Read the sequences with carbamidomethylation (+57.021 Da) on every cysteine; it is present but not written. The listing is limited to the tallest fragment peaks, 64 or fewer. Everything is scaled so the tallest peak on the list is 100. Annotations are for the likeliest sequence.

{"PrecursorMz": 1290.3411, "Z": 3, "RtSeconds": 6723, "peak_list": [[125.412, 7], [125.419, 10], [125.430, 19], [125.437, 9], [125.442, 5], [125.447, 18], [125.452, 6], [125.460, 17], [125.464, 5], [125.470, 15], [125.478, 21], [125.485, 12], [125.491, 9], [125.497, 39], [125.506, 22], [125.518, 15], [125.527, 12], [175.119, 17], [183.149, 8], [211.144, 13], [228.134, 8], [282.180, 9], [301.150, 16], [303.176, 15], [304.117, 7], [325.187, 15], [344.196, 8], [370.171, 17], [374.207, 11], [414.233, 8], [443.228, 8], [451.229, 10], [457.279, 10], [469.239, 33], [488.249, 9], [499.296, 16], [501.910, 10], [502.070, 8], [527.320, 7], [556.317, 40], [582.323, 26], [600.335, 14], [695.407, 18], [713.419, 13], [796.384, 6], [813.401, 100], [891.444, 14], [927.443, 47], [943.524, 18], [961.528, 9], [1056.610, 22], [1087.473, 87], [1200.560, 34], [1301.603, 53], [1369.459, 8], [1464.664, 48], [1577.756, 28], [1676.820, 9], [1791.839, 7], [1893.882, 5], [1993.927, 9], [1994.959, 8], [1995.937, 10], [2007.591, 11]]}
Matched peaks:
175.12	y1
183.15	internal-PI-CO
211.14	internal-PI
228.13	internal-LN
301.15	b3
303.18	y2
325.19	internal-LNP
370.17	b4-H2O
374.21	internal-PIY
414.23	internal-NSVL
469.24	b5-H2O
488.25	internal-NPIY
499.30	y4
556.32	y5
582.32	b6-H2O
600.34	b6
695.41	b7-H2O
713.42	b7
796.38	y7-NH3
813.40	y7
927.44	y8
943.52	b9-H2O
961.53	b9
1056.61	b10-H2O
1087.47	y9
1200.56	y10
1301.60	y11
1464.66	y12
1577.76	y13
1676.82	y14
1791.84	y15
1993.93	y17
Proposed sequence: SVNSVLLFTILNPIYSITTDVLYTICNPCGPVQR at M+1 (0.90)
Calculated mass: 3866.9951 Da
Bonds covered: 18 of 33
Order taken from the database: S1-N3, S4-L6, F8-T9, I10-I17, P28-C29, P31-V32

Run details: The sample originates from Homo sapiens. Conditions of this sample: material: Burkitt lymphoma cells; extract: whole proteome; method: Q Exactive LC-MS/MS. The protease used was trypsin. Spectra were acquired by HCD fragmentation.